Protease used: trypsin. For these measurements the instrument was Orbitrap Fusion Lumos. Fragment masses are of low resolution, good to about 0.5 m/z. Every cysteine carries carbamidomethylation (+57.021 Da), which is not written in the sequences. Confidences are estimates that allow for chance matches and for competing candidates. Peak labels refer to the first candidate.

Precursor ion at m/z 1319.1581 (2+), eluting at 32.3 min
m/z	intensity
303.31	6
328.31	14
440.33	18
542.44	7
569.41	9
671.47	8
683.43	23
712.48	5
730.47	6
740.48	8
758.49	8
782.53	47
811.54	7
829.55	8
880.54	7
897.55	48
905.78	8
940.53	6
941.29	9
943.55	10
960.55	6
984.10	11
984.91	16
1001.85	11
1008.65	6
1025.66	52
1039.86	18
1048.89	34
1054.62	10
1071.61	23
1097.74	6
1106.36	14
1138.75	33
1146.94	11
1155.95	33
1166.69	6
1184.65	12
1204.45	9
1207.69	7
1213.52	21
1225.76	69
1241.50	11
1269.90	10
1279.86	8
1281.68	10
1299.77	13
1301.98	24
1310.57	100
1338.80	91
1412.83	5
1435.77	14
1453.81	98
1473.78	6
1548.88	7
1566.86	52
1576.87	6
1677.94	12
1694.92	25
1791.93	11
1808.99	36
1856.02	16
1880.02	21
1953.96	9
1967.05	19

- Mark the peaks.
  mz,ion
303.31,y2
440.33,y3
569.41,y4
683.43,y5
782.53,y6
897.55,y7
1025.66,y8
1138.75,y9
1225.76,y10
1338.80,y11
1453.81,y12
1566.86,y13
1694.92,y14
1808.99,y15
1880.02,y16
940.53,y16^2
1967.05,y17
984.10,y17^2
1048.89,y18^2
1106.36,y19^2
1155.95,y20^2
1213.52,y21^2
1269.90,y22^2
328.31,b3
542.44,b5
671.47,b6
758.49,b7
829.55,b8
943.55,b9
1071.61,b10
1184.65,b11
1299.77,b12
1412.83,b13
1856.02,b17
880.54,y7-NH3
1008.65,y8-NH3
1207.69,y10-H2O
1435.77,y12-H2O
1548.88,y13-H2O
1677.94,y14-NH3
1791.93,y15-NH3
740.48,b7-H2O
811.54,b8-H2O
1054.62,b10-NH3
1166.69,b11-H2O
1281.68,b12-H2O
730.47,a7
1310.57,prec-H2O^2

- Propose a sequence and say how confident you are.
  VLDVDESANQIDLSIKDVNEHQR, near certain, 99%

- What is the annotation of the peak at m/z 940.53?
  m/z 940.53 corresponds to y16^2, i.e. the last 16 residues (ANQIDLSIKDVNEHQR), charge 2+.

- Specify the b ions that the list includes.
  b3, b5, b6, b7, b8, b9, b10, b11, b12, b13 and b17.

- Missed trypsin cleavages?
  Yes; the enzyme missed 1, after K16.

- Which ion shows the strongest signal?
  Ion: prec-H2O^2. m/z: 1310.57. Corresponds to the whole peptide after loss of water.